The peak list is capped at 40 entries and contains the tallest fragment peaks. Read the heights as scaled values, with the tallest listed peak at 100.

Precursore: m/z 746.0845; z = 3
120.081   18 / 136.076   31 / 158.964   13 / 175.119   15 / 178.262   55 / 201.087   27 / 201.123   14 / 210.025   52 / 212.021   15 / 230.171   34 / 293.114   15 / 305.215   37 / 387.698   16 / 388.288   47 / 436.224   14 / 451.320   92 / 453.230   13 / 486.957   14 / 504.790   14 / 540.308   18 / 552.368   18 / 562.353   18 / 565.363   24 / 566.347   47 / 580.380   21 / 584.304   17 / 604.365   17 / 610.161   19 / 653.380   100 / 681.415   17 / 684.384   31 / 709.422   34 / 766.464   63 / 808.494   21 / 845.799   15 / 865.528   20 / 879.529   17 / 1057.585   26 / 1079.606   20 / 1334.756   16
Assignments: y1 +K[+304.2071] 451.320 | y2 +D 566.347 | y3 +S 653.380 | y4 +L 766.464 | y5 +V 865.528 | b2 +FK[+304.2071] 580.380 | b3 +E 709.422 | b4 +V 808.494 | b5 +A 879.529 | b6(2+) +E 504.790 | b7 +A 1079.606 | b7(2+) 540.308 | AE internal 201.087 | LS internal 201.123 | YE internal 293.114 | K[+304.2071]E internal 562.353 | F immonium 120.081 | Y immonium 136.076 | whole tag 305.215
Candidates:
  FK[+304.2071]EVAEAYEVLSDK[+304.2071]: 99%
Modifications: a TMTpro tag on K2 and a TMTpro tag on K14
Intensity explained: 56%
Backbone bonds with an ion: 11 of 13
Protein: DnaJ homolog subfamily B member 2 (Dnajb2, Q9QYI5)
Stretches of unproven order: F1-K2, Y8-E9

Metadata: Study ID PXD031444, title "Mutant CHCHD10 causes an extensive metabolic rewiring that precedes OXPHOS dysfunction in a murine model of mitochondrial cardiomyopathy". The sample under study is from Mus musculus. The sample: material: heart. Cleavage enzyme: trypsin. MS2 spectra: HCD, acquired on Orbitrap Fusion Lumos.